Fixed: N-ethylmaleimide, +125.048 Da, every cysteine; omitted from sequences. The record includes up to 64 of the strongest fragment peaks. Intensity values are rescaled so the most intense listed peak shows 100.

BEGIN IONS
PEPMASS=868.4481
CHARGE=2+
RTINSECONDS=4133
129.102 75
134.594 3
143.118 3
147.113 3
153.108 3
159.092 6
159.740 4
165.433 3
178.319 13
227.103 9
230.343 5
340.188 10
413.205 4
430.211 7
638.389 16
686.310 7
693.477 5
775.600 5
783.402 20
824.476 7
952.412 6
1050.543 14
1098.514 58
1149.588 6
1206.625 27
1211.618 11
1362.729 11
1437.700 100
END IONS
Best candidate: GLKPEIPSLDNFYDK [90%]
PTMs: none | Elemental formula: C80H122N18O25 | Calculated mass: 1734.8829 Da | Explained intensity: 72% | Cleavages seen: 6 of 14 | Neutral mass: 1734.882 Da | Residues whose order the peaks leave open: G1-L2, P4-E5, P7-D10, N11-D14
Fragment matches: 147.113 [y1], 686.310 [y5], 1098.514 [y9], 1211.618 [y10], 1437.700 [y12], 783.402 [y13^2], 638.389 [b6], 129.102 [y1-H2O], 143.118 [a2], 227.103 [int(PE)], 340.188 [int(PEI)], 413.205 [int(PSLD)]

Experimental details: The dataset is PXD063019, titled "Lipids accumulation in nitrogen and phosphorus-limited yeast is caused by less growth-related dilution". Organisms in this study: Yarrowia lipolytica and Rhodotorula toruloides. The sample: strain: IFO0880; material: cells; method: label-free data-dependent acquisition, Orbitrap Fusion Lumos. Proteins were subjected to digestion with trypsin. Fragmentation was carried out by HCD.